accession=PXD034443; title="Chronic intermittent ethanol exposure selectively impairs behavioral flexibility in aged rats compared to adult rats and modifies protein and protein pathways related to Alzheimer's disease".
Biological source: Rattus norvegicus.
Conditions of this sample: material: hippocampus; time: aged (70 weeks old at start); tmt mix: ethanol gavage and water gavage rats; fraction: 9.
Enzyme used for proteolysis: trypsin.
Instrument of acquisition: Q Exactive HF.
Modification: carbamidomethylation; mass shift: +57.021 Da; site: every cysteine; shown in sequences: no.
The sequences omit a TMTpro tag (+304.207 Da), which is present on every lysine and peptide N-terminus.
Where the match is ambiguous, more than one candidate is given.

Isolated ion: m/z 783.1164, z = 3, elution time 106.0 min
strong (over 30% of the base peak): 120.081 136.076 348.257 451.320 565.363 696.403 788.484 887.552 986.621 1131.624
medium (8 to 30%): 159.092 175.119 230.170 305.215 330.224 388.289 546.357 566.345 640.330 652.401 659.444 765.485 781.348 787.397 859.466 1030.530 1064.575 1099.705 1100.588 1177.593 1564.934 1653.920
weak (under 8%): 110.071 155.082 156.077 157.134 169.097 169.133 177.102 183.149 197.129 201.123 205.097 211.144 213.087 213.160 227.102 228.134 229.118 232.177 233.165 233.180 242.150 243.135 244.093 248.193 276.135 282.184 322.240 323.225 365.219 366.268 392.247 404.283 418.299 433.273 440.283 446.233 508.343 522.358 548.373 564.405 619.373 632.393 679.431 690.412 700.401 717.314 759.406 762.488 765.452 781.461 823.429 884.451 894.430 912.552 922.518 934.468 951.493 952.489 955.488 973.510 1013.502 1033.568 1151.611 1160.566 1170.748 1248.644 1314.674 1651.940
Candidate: QLLEVVLAFGNYMNK
Confidence in the match: very high, 99%
Mods: only the fixed ones
Theoretical neutral mass: 2346.3267 Da
Precursor error: +0.3 ppm
Share of listed intensity explained: 54%
Bonds covered: 14 of 14
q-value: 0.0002
Protein match: Disheveled-associated activator of morphogenesis 1 (Daam1, A0A8I6GM04)
Protein positions: 812-826
Taxon: Rattus norvegicus
Precursor neutral mass: 2346.327 Da
Fragment assignments: immonium F 120.081, immonium Y 136.076, internal-FG-CO 177.102, internal-EV-CO 201.123, internal-FG 205.097, internal-VL 213.160, internal-EV 229.118, internal-LE 243.135, internal-AFG 276.135, whole tag 305.215, b1 433.273, y1 451.320, b2 546.357, y2 565.363, b3 659.444, y3 696.403, b4 788.484, y4 859.466, b5 887.552, y5 973.510, b6 986.621, y6-NH3 1013.502, y6 1030.530, b7 1099.705, y7-NH3 1160.566, b8 1170.748, y7 1177.593, y8 1248.644, b12 1651.940